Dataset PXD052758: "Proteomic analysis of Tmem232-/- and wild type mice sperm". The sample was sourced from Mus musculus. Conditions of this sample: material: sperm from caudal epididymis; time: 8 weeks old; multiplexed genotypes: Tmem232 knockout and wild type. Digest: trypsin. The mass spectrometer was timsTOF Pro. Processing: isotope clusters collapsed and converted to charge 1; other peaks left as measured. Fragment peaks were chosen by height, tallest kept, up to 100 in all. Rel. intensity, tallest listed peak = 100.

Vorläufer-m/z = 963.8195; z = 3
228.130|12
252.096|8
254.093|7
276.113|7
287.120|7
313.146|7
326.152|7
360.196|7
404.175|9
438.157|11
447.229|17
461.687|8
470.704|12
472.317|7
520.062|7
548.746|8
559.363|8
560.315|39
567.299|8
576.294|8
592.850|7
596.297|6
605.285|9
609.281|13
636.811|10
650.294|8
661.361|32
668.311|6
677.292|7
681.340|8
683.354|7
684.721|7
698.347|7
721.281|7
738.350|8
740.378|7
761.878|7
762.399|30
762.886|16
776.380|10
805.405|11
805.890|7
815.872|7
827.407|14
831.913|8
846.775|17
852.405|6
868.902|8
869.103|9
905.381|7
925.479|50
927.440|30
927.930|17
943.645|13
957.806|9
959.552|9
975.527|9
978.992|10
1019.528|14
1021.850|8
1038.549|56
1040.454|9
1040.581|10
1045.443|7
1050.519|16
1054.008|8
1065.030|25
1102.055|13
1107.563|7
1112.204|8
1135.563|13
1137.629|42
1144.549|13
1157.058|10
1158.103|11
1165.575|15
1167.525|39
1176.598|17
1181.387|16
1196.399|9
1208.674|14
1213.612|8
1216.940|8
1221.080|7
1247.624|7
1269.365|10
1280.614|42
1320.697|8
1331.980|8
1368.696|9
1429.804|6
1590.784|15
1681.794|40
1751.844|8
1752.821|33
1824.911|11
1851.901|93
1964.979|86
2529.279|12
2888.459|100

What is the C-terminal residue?
Arginine (R).

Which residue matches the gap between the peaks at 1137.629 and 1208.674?
Between the peaks lies a gap of 71.045, matching alanine (A), for which the residue mass is 71.037.

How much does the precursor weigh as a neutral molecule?
From (m/z − 1.00728) × 3 we get 2888.437 Da.

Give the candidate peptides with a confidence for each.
{"HDDKLSEDVGALIQC[Carbamidomethyl]AVLYTTISGQR": "99%"}

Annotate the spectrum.
1851.901 is b(17)+, 1964.979 is b(18)+, 1038.549 is y(9)+, 925.479 is y(8)+, 1137.629 is y(10)+, 1280.614 is b(12)+, 1681.794 is b(15)+, 1167.525 is b(11)+, 560.315 is y(5)+, 1752.821 is b(16)+, 661.361 is y(6)+, 762.399 is y(7)+, 447.229 is y(4)+, 1165.575 is b(21)++, 1208.674 is y(11)+, 470.704 is b(8)++, 1157.058 is b(21)-NH3++, 975.527 is y(18)++, 1368.696 is y(12)+, 957.806 is precursor-H2O+++, 548.746 is b(10)++, 1213.612 is b(22)-NH3++, 740.378 is y(13)-NH3++, 360.196 is y(3)+

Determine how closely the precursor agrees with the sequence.
Against the calculated m/z of 963.8186, the error is +1.0 ppm.